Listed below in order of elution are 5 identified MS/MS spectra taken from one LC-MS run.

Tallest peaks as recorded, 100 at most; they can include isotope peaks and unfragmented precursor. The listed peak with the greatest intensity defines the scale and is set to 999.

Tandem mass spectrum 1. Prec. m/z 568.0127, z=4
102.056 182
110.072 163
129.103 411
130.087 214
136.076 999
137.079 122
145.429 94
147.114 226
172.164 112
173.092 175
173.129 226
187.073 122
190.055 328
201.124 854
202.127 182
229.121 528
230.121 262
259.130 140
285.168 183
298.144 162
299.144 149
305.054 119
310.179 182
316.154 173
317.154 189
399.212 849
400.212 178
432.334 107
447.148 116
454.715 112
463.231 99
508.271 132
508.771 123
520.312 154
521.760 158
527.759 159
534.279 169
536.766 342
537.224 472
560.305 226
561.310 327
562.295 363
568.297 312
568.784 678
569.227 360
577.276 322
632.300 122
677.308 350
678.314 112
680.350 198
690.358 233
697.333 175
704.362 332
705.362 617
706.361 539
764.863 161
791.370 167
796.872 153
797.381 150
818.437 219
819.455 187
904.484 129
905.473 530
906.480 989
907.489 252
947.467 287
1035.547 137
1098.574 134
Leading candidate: RGANYDAEEM[Oxidation]THDDKPLYK
Confidence: highly likely
Also possible: -
Chemical formula: C96H145N27O35S
What each peak is:
immonium Y 136.076
b4 399.212
y1-H2O 129.103
b6 677.308
y1 147.114
y1-NH3 130.087
b3 285.168
immonium E 102.056
y2 310.179
b4 13C 400.212
immonium H 110.072
y4 520.312
y13++ 796.872
y13++ 13C 797.381
y9-H2O 1098.574
y8++ 508.271
y8++ 13C 508.771
y10++ 632.300
immonium Y 13C 137.079
b6 13C 678.314

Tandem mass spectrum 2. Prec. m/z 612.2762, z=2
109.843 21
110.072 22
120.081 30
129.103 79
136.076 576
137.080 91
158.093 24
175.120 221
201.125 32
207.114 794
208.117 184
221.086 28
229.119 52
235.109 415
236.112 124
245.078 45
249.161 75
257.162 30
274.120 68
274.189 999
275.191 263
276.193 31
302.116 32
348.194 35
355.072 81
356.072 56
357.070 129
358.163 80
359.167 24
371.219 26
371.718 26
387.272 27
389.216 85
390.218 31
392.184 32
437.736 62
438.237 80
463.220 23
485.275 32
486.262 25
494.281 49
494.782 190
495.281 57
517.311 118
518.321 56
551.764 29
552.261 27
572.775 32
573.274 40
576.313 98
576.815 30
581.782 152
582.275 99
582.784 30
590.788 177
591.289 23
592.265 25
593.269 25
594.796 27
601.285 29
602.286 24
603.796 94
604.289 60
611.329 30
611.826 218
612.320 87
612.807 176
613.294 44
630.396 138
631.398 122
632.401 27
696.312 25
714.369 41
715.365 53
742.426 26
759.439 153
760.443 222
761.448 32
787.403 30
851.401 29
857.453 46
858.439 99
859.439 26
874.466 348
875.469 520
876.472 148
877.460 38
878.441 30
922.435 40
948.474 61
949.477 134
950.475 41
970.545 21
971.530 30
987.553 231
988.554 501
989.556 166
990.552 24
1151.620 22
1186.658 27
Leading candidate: DWADSDM[Oxidation]VIR
Confidence: highly likely
Also possible: -
Chemical formula: C51H78N14O19S
What each peak is:
y1 175.120
y8-CH4SO 858.439
a2 274.120
y8 922.435
b2 302.116
y7-CH4SO 787.403
y7 851.401
y3 387.272
y8-CH4SO 13C 859.439
y1-NH3 158.093

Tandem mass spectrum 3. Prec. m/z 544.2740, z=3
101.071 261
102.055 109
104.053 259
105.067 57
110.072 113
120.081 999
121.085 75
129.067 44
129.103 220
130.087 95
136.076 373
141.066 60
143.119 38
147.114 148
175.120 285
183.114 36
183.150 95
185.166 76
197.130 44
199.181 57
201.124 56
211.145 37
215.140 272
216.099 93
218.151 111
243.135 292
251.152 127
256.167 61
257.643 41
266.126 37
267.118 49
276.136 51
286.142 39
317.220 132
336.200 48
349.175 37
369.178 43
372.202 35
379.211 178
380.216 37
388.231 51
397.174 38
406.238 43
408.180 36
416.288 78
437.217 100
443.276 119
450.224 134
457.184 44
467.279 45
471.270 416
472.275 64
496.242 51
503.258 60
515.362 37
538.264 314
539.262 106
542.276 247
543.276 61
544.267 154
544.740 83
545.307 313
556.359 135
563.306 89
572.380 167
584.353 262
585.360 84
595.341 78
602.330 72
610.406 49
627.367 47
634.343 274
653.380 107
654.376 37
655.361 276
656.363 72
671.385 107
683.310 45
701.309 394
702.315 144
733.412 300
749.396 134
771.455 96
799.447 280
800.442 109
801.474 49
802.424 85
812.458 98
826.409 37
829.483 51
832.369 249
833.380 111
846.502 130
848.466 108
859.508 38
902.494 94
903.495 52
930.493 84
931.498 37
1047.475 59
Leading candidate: RQSVISQMYTFDR
Confidence: almost certain
Also possible: -
Chemical formula: C70H111N21O22S
What each peak is:
immonium F 120.081
b4 471.270
immonium Y 136.076
y4 538.264
y1 175.120
b7 799.447
b5 584.353
immonium Q 101.071
immonium M 104.053
y6 832.369
a5 556.359
a4 443.276
b6 671.385
b6-H2O 653.380
y4 13C 539.262
y3 437.217
a7 771.455
a8 902.494
b5 13C 585.360
b8 930.493
immonium F 13C 121.085
b4 13C 472.275
y8 1047.475
a8 13C 903.495
b6++ 336.200
y5-H2O 683.310
b8 13C 931.498
y6-NH3++ 408.180
b3 372.202
Looks chimeric with: ELIVAITSDK [z=2] - y1 147.114, b2 243.135, y3 349.175, y4 450.224, y5 563.306, y6 634.343, y7 733.412, y8 846.502

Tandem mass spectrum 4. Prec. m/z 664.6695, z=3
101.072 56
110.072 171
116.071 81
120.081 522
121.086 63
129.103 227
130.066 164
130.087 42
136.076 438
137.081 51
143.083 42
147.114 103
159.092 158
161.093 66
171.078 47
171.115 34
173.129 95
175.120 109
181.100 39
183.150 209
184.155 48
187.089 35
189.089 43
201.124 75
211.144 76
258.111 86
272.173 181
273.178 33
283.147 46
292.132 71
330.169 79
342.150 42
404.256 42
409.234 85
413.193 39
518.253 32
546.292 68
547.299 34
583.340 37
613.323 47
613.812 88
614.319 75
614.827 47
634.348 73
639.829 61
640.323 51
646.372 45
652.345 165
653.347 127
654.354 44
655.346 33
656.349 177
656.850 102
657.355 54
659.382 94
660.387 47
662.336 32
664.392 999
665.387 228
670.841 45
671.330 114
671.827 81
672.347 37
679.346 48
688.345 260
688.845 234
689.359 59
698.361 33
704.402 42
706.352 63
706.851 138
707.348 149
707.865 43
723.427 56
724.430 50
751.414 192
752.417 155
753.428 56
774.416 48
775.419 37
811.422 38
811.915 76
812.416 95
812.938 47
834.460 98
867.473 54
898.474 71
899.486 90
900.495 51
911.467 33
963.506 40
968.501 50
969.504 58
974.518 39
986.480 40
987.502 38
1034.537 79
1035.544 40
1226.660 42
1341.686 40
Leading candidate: STSIEVPPM[Oxidation]AESLTEGSLK
Confidence: almost certain
Also possible: -
Chemical formula: C84H142N20O33S
What each peak is:
y13++ 688.345
y13++ 13C 688.845
y1-H2O 129.103
y13-CH4SO++ 656.349
y1 147.114
y13-CH4SO++ 13C 656.850
y8 834.460
b3-H2O 258.111
y10 1034.537
y6 634.348
a2 161.093
y12++ 639.829
y13-CH4SO++ 13C2 657.355
y13-H2O++ 679.346
b2-H2O 171.078
b2 189.089
y4 404.256
y1-NH3 130.087
y10 13C 1035.544
y9 963.506
b8 811.422
b5 518.253

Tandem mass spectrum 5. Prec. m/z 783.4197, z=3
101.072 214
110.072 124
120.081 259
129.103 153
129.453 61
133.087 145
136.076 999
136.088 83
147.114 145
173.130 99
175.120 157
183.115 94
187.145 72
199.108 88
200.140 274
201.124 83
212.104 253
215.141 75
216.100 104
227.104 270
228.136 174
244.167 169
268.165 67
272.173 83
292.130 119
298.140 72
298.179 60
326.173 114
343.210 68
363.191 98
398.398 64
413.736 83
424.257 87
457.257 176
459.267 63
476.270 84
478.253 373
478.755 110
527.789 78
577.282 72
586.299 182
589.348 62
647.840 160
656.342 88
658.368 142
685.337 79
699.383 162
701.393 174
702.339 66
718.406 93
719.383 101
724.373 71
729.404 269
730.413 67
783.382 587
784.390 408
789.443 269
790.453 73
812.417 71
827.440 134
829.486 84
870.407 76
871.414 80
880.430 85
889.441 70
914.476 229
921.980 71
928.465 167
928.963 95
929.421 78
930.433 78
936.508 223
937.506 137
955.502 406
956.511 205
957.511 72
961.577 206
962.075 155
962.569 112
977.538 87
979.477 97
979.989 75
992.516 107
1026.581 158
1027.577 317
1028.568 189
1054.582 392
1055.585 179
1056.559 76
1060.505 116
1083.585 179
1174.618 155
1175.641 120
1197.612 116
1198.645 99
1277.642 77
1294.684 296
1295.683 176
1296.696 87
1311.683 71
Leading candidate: RKFPEAPEVPNFFAEILTDK
Confidence: almost certain
Also possible: -
Chemical formula: C110H166N26O31
What each peak is:
b8 955.502
b9 1054.582
b8++ 478.253
y11 1294.684
b6 729.404
y7 789.443
immonium F 120.081
y8 936.508
b8 13C 956.511
b9 13C 1055.585
y9 1083.585
y11 13C 1295.683
b16-NH3++ 928.465
y11++ 647.840
a9 1026.581
p++ 1174.618
y1-H2O 129.103
y1 147.114
b5 658.368
y8 13C 937.506
y10 1197.612
PEV internal 326.173
b8++ 13C 478.755
y3 363.191
b16-NH3++ 13C 928.963
y6 718.406
y11 13C2 1296.696
b15++ 880.430
y4 476.270
b7++ 413.736
b9++ 527.789
y11-NH3 1277.642
y7 13C 790.453
PNFFA internal 577.282
b8 13C2 957.511
PEA internal 298.140
b6 13C 730.413
y5 589.348

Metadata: Sampled organism(s): Saccharomyces cerevisiae. Sample details: material: mitochondria; genotype: fmp40 deletion; method: Orbitrap Exploris 480, DDA positive mode. Digested with trypsin. Fragmented using HCD.